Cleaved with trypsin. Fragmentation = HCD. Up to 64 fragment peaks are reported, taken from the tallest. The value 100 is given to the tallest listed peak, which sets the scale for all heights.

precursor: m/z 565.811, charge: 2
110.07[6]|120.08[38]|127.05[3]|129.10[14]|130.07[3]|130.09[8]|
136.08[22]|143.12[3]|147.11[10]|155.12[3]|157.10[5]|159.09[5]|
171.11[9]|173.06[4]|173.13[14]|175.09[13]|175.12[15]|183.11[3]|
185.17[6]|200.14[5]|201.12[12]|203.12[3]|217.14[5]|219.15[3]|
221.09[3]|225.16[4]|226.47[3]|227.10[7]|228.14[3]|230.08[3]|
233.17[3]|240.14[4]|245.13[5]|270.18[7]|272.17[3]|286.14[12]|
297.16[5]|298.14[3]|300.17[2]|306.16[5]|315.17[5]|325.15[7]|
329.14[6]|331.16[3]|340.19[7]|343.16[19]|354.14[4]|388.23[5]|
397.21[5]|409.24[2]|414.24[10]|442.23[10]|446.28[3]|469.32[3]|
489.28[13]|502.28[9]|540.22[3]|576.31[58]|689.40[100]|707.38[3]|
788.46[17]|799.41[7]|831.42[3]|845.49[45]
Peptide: GDLGVISTAAAR
Assignment confidence: more likely than not, 70%
Also possible: GDLGVLSTAAAR, less likely, 30%
Mass alone cannot separate the I and L versions.
Neutral mass: 1129.607 Da
Marked peaks (best match):
129.10: int(GV-CO)
143.12: int(LG-CO)
157.10: int(GV)
171.11: int(LG)
173.06: b2
173.13: int(IS-CO)
175.12: y1
183.11: int(IS-H2O)
201.12: int(IS)
270.18: int(LGV)
286.14: b3
300.17: y3-NH3
315.17: a4
325.15: b4-H2O
331.16: int(STAA)
343.16: b4
388.23: y4
414.24: y9-H2O^2+
442.23: b5
489.28: y5
576.31: y6
689.40: y7
788.46: y8
845.49: y9